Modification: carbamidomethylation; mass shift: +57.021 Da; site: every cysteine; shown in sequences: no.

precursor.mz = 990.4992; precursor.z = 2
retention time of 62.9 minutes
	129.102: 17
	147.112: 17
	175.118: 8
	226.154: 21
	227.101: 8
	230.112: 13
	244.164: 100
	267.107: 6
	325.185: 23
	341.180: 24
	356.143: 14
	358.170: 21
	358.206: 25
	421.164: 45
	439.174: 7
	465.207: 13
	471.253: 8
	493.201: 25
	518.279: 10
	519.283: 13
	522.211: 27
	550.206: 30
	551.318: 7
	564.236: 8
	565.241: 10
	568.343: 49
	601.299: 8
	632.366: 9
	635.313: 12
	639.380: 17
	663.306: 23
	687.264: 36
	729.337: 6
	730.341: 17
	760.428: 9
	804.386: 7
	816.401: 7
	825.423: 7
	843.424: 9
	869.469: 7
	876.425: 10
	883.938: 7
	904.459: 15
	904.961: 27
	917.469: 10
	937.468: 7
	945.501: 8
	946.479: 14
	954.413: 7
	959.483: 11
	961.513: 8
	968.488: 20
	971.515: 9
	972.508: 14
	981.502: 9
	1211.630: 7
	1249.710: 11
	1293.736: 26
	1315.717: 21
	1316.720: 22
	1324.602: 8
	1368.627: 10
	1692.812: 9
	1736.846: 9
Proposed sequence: VAPEEHPTLLTEAPLNPK + an aluminium ion in place of three protons (+23.958 Da) (site open) (90%)
Fragment assignments: y1-H2O+ = 129.102, y1+ = 147.112, y2-H2O+ = 226.154, y2+ = 244.164, int EH = 267.107, int PLN = 325.185, y3-NH3+ = 341.180, y3+ = 358.206, b4+ = 421.164, int EHPT = 465.207, a5+ = 522.211, b5+ = 550.206, y5-NH3+ = 551.318, y5+ = 568.343, y6+ = 639.380, b6+ = 687.264, y8+ = 869.469, prec-H2O++ = 981.502, y12+ = 1293.736, b16+ = 1736.846

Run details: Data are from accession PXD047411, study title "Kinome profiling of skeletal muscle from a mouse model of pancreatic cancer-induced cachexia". Species sampled: Mus musculus. The sample: strain: C57BL/6J; material: quadriceps muscle; extract: multiplexed kinase inhibitor bead enrichment. Protein cleavage by trypsin. Acquired on Q Exactive HF with HCD.